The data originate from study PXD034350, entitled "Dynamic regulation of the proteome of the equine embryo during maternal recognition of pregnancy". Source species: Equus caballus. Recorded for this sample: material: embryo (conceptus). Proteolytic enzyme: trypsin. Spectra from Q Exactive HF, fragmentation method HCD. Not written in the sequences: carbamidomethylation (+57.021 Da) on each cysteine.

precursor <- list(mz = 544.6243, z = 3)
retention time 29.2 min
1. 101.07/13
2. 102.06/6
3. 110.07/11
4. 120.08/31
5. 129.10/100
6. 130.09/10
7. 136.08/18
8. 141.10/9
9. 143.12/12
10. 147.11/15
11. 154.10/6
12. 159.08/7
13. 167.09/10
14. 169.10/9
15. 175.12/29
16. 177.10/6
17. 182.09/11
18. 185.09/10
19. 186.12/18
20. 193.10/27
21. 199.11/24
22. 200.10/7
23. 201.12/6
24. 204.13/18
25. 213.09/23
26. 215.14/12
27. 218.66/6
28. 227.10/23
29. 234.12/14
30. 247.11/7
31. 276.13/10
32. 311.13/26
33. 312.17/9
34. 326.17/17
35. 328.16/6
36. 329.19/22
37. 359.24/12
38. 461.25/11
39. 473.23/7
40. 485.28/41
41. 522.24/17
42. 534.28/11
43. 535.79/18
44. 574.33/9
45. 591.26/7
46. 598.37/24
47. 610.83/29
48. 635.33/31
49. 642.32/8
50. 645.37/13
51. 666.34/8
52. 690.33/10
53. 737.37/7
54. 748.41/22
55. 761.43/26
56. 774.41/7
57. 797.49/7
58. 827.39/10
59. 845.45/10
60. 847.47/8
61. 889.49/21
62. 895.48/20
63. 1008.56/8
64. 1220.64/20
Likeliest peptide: GKPEPDIFLTCAKR
Reliability: firm, 99%
Lower-ranked matches: -
PTMs: only the fixed ones
Share of listed intensity explained: 26%
Cleavages seen: 8 of 13
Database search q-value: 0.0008
From protein: Pseudouridine 5'-phosphatase (PUDP, F6Q1R8)
Neutral mass: 1630.851 Da
Fragment matches:
| m/z | ion |
|---|---|
| 102.06 | imm E |
| 120.08 | imm F |
| 169.10 | b2-NH3 |
| 175.12 | y1 |
| 186.12 | b2 |
| 326.17 | int PDI |
| 534.28 | y4 |
| 610.83 | y10 2+ |
| 635.33 | y5 |
| 666.34 | y11-H2O 2+ |
| 748.41 | y6 |
| 895.48 | y7 |
| 1008.56 | y8 |
| 1220.64 | y10 |